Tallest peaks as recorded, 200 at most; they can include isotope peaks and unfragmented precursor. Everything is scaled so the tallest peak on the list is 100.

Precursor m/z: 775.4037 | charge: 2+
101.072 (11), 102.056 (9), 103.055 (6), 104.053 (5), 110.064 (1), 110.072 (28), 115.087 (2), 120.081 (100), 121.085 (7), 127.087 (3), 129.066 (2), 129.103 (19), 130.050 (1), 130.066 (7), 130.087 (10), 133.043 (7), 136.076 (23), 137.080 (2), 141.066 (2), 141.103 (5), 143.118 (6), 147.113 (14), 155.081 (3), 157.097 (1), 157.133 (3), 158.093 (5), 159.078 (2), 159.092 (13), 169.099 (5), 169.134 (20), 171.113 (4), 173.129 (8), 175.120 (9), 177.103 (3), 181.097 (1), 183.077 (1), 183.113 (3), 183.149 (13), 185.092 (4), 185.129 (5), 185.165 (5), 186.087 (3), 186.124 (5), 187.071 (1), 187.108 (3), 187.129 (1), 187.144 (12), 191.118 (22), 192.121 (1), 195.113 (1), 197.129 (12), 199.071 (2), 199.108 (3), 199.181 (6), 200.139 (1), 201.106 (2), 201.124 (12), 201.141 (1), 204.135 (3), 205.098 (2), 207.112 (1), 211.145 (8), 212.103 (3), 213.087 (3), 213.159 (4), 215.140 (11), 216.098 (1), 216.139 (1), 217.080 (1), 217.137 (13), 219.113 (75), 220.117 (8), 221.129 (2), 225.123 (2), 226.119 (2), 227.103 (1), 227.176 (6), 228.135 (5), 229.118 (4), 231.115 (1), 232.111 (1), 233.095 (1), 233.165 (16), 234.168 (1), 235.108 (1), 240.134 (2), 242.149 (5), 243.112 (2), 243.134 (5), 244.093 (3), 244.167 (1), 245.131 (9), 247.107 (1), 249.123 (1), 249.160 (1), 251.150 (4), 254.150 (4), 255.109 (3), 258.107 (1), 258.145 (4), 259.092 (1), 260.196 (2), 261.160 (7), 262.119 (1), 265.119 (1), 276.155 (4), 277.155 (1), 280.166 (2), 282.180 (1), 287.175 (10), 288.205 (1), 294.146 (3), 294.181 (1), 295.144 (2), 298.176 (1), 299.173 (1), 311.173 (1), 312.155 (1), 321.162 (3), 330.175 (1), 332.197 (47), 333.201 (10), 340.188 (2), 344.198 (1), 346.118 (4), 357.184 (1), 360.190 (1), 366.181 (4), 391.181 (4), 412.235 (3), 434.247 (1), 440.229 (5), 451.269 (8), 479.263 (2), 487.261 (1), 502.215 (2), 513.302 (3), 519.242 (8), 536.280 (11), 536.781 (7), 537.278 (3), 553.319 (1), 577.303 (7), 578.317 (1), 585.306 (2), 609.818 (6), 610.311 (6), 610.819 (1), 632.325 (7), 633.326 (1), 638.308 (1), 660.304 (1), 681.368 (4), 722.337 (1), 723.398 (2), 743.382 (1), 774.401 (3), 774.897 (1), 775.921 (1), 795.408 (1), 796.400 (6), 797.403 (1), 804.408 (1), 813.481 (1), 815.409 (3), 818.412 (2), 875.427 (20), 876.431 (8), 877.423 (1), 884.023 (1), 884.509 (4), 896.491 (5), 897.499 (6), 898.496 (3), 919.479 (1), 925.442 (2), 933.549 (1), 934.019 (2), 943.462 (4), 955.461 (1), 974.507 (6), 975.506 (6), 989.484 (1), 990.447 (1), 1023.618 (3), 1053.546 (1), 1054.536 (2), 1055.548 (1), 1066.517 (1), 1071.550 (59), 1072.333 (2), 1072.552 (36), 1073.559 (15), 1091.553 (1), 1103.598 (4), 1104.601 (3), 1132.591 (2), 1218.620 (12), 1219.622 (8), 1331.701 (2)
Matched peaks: y1 at 147.11 | y2 at 276.16 | y3 at 391.18 | y4 at 519.24 | y5 at 632.33 | y6 at 818.41 | y7 at 875.43 | y8 at 974.51 | y9 at 1071.55 | y9(2+) at 536.28 | y10 at 1218.62 | y10(2+) at 609.82 | y11 at 1331.70 | b2 at 219.11 | b3 at 332.20 | b4 at 479.26 | y1-18 at 129.10 | y1-17 at 130.09 | y2-18 at 258.15 | y4-17 at 502.22 | y9-18 at 1053.55 | y9-17 at 1054.54 | b2-18 at 201.11 | a2 at 191.12 | a4 at 451.27 | internal VG at 157.10 | internal AL-28 at 157.13 | internal PV-28 at 169.13 | internal AL at 185.13 | internal PV at 197.13 | internal QD-28 at 216.10 | internal LF-28 at 233.17 | internal LQ at 242.15 | internal QD at 244.09 | internal FP at 245.13 | internal PVG at 254.15 | internal LF at 261.16 | internal FPV at 344.20 | internal PVGW at 440.23 | internal PVGWL at 553.32 | imm(Q) at 101.07 | imm(E) at 102.06 | imm(F) at 120.08 | imm(W) at 159.09 | imm(F) 13C at 121.09 | a2 13C at 192.12 | b2 13C at 220.12 | internal LF-28 13C at 234.17 | b3 13C at 333.20 | y9(2+) 13C at 536.78 | y9(2+) 13C2 at 537.28 | y5 13C at 633.33 | y7 13C at 876.43 | y8 13C at 975.51 | y9-17 13C at 1055.55 | y9 13C at 1072.55 | y9 13C2 at 1073.56 | y10 13C at 1219.62
Putative peptide: FALFPVGWLQDEK [near certain, 99%]
Elemental formula: C76H108N16O19
Precursor error: -3.1 ppm
Bonds covered: 11 of 12
Protein match: Tyrosine-protein phosphatase non-receptor type 21 (PTPN21, Q16825)
Location: 167-179
Observed mass: 1548.793 Da
Residues the ladder does not order: F1-A2

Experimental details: Sample source (organism): Homo sapiens. Sample conditions: material: cells; extract: HLA class I bound peptides (immunoprecipitation); fraction: SCX fraction 3. The experiment used HCD for fragmentation.